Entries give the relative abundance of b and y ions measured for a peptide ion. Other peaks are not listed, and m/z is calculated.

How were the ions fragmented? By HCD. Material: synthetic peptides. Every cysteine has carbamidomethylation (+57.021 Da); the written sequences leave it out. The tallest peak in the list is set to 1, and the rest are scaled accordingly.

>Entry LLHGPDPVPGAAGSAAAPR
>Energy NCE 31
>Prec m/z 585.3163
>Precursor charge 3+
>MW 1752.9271
172.108=0.012 [y3++]
175.119=0.024 [y1]
243.145=0.008 [y5++]
272.172=0.047 [y2]
286.661=0.006 [y6++]
317.171=0.018 [b6++]
343.209=0.071 [y3]
364.234=0.062 [b3]
365.698=0.170 [b7++]
414.246=0.155 [y4]
415.232=0.058 [b8++]
421.256=0.035 [b4]
463.246=1.000 [y11++]
485.283=0.115 [y5]
492.269=0.019 [b10++]
527.788=0.036 [b11++]
563.306=0.014 [b12++]
572.315=0.111 [y6]
591.817=0.015 [b13++]
629.337=0.389 [y7]
633.336=0.181 [b6]
635.333=0.014 [b14++]
700.374=0.192 [y8]
730.388=0.138 [b7]
771.411=0.090 [y9]
828.432=0.196 [y10]
829.457=0.611 [b8]
925.485=0.374 [y11]
983.531=0.020 [b10]
1054.568=0.024 [b11]
END

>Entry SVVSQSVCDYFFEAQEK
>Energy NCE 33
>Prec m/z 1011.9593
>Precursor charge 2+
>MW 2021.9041
147.113=0.091 [y1]
187.108=1.000 [b2]
276.155=0.132 [y2]
286.176=0.369 [b3]
373.208=0.183 [b4]
404.214=0.134 [y3]
475.251=0.587 [y4]
501.267=0.053 [b5]
531.251=0.042 [y8++]
588.299=0.112 [b6]
604.294=0.329 [y5]
751.362=0.491 [y6]
898.430=0.362 [y7]
1061.494=0.327 [y8]
1176.521=0.256 [y9]
1336.551=0.737 [y10]
1435.620=0.321 [y11]
1522.652=0.485 [y12]
1737.742=0.189 [y14]
END

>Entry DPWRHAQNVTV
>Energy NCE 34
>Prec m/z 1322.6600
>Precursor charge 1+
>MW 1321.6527
213.087=0.002 [b2]
399.166=0.004 [b3]
555.267=0.024 [b4]
692.326=0.007 [b5]
763.363=0.008 [b6]
768.400=0.042 [y7]
891.422=0.006 [b7]
924.501=0.012 [y8]
1005.465=0.005 [b8]
1104.533=0.005 [b9]
1110.580=0.023 [y9]
1205.581=0.009 [b10]
1207.633=1.000 [y10]
END

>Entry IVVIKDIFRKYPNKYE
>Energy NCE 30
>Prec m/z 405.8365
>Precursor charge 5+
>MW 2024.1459
148.060=0.301 [y1]
213.160=0.237 [b2]
311.124=0.240 [y2]
312.228=0.038 [b3]
325.661=0.109 [y5++]
439.219=0.116 [y3]
453.247=0.105 [y10+++]
491.589=0.064 [y11+++]
534.288=0.500 [y12+++]
553.262=0.057 [y4]
571.982=0.482 [y13+++]
605.005=0.245 [y14+++]
622.825=0.109 [y9++]
650.314=0.223 [y5]
679.367=0.203 [y10++]
736.880=1.000 [y11++]
800.928=0.792 [y12++]
813.378=0.043 [y6]
857.470=0.083 [y13++]
END

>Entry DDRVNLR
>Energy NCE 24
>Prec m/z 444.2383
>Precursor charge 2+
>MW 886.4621
175.119=0.071 [y1]
231.061=0.011 [b2]
288.203=0.010 [y2]
329.211=0.345 [y5++]
386.725=1.000 [y6++]
387.162=0.019 [b3]
402.246=0.035 [y3]
486.231=0.010 [b4]
501.314=0.044 [y4]
600.274=0.028 [b5]
713.358=0.061 [b6]
END